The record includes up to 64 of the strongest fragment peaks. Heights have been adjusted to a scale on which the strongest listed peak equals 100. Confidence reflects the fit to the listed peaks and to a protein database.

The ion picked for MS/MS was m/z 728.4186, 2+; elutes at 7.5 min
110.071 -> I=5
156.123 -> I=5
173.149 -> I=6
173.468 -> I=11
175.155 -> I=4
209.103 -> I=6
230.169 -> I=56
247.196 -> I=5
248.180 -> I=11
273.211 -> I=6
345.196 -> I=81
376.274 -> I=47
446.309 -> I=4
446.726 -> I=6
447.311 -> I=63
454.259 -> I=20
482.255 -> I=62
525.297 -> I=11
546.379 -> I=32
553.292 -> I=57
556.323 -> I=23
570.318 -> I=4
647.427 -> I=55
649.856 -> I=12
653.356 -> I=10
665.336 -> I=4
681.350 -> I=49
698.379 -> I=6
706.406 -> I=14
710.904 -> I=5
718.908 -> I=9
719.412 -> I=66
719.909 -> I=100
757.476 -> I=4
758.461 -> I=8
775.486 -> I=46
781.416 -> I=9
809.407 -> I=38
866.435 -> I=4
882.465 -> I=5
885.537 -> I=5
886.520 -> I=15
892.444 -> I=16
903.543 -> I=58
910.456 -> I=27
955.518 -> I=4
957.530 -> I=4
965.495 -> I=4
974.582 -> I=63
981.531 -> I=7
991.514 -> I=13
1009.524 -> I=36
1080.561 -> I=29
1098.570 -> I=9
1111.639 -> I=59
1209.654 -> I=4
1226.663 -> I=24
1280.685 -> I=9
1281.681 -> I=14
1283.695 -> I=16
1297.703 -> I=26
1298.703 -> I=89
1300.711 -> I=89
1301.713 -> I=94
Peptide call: (tmt)-DHAQQTVAK(tmt)
Match probability: 99%
Mods: a TMT 6/10/11-plex tag on the N-terminus and a TMT 6/10/11-plex tag on K9
Matched intensity: 71%
Backbone bonds with an ion: 8 of 8
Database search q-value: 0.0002
From protein: Uncharacterized protein (CTHT_0058120, G0SCR1)
Position in protein: 314-322
Organism: Chaetomium thermophilum
Observed mass: 1454.823 Da
Order not shown by the fragments: none
Fragment ions:
y1: 376.274
y2: 447.311
y3: 546.379
y4: 647.427
y5: 775.486
y6: 903.543
y7: 974.582
y8: 1111.639
y8(2+): 556.323
b1: 345.196
b2: 482.255
b3: 553.292
b4: 681.350
b5: 809.407
b6: 910.456
b7: 1009.524
b8: 1080.561
y5-H2O: 757.476
y5-NH3: 758.461
y6-H2O: 885.537
y6-NH3: 886.520
b6-H2O: 892.444
b6-H2O(2+): 446.726
b7-H2O: 991.514
a2: 454.259
a3: 525.297
a4: 653.356
a5: 781.416
a6: 882.465
a7: 981.531
precursor-H2O(2+): 719.412
precursor-NH3(2+): 719.909
internal HA: 209.103
immonium H: 110.071
cleaved tag: 230.169

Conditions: Origin (species): Thermochaetoides thermophila. Conditions of this sample: strain: CGMCC 3.17990; material: mycelium; medium: CCM medium; time: 3 days growth; temperature: 30, 50 and 55 °C mixed in one TMT set; fraction: 14. Digestion protease: trypsin. The instrument in this experiment was Q Exactive Plus; ions were fragmented by HCD.